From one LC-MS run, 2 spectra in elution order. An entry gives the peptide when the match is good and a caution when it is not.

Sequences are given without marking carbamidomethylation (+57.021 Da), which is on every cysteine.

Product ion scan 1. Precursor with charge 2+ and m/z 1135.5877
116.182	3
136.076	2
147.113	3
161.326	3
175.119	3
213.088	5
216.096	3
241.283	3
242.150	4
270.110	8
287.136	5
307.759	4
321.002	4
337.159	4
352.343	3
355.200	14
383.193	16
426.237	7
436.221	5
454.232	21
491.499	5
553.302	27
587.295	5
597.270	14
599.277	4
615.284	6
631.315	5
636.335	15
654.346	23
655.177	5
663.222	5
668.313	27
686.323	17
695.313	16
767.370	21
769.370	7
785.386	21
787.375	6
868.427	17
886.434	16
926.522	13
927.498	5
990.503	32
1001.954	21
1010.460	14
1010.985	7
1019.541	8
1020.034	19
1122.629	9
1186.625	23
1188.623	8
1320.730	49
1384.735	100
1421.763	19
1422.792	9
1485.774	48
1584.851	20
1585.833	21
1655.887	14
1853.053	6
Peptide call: MTPDGLAVTPTPVPVVGSQM[+15.9949]TR
Match confidence: good, 90%
Matched peaks:
y1	175.119
PD internal	213.088
GLA internal	242.150
PDG internal	270.110
PDGL internal	383.193
PDGLA internal	454.232
PDGLAV internal	553.302
b6-18	597.270
b6	615.284
y6-64	631.315
b7-18	668.313
b7	686.323
y6	695.313
b8-18	767.370
b8	785.386
b9-18	868.427
b9	886.434
y9	990.503
y20^2+	1019.541
y11-64	1122.629
y11	1186.625
y13-64	1320.730
y13	1384.735
y14	1485.774
y15	1584.851
y16	1655.887

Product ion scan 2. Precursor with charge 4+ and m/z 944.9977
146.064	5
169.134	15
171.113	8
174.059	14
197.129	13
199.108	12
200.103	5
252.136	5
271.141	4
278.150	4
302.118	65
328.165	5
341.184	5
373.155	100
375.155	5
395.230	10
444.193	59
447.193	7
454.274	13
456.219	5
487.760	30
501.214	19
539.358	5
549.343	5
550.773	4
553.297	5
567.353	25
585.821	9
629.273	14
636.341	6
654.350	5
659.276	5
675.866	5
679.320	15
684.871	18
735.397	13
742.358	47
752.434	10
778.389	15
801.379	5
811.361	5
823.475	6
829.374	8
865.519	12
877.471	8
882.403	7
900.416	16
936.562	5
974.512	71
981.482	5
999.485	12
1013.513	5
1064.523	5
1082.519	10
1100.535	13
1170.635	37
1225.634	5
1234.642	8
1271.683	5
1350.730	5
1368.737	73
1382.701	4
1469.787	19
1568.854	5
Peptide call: [+43.0058]-MQAAGQIPATALLPTM[+15.9949]TPDGLAVTPTPVPVVGSQMTR
Match confidence: fair, 70%
Runners-up: [+43.0058]-M[+15.9949]QAAGQIPATALLPTMTPDGLAVTPTPVPVVGSQMTR, speculative, 20%
Matched peaks for the first candidate:
AAG internal	200.103
QAA internal	271.141
QAAG internal	328.165
PATA internal	341.184
PTPV internal	395.230
PTM[+15.9949]T internal	447.193
y9^2+	487.760
PVPVVG internal	549.343
PDGLAV internal	553.297
PATALL internal	567.353
y11^2+	585.821
y12^2+	636.341
PTM[+15.9949]TPD internal	659.276
y13-18^2+	675.866
y6	679.320
y13^2+	684.871
y14^2+	735.397
y7	778.389
y9	974.512
y11	1170.635
y24-18^2+	1225.634
y24^2+	1234.642
y12	1271.683
y13-18	1350.730
y13	1368.737
y14	1469.787
y15	1568.854

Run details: Species sampled: Homo sapiens. Fragmentation was carried out by HCD.